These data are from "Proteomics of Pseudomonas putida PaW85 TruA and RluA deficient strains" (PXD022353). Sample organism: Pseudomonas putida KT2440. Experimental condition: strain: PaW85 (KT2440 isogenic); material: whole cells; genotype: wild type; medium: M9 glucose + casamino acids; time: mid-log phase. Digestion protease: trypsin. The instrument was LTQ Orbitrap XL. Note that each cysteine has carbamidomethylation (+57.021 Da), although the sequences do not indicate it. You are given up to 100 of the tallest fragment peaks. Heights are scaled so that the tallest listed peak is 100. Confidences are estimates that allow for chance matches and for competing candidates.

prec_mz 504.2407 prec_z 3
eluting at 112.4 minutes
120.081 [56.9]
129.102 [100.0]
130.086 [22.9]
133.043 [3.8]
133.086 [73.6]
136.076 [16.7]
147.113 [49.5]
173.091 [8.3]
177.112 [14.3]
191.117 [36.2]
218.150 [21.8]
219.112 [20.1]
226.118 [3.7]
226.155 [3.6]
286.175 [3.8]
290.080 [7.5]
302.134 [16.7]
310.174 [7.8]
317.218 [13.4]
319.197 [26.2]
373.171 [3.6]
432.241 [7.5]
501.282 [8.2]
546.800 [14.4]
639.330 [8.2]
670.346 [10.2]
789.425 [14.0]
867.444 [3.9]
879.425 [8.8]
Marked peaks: {"147.113": "y1", "310.174": "y2", "639.330": "y5", "867.444": "y7", "546.800": "y9²⁺", "290.080": "b2", "129.102": "y1-H2O", "130.086": "y1-NH3", "133.043": "a1", "136.076": "imm Y"}
Interpretation: CEEPKDLTDLYK [0.99]
Mods: only the fixed ones
Precursor mass error: -1.2 ppm
Protein's organism: Pseudomonas putida
Precursor neutral mass: 1509.700 Da
Residues whose order the peaks leave open: C1-E2, P4-K5, D6-L7, T8-L10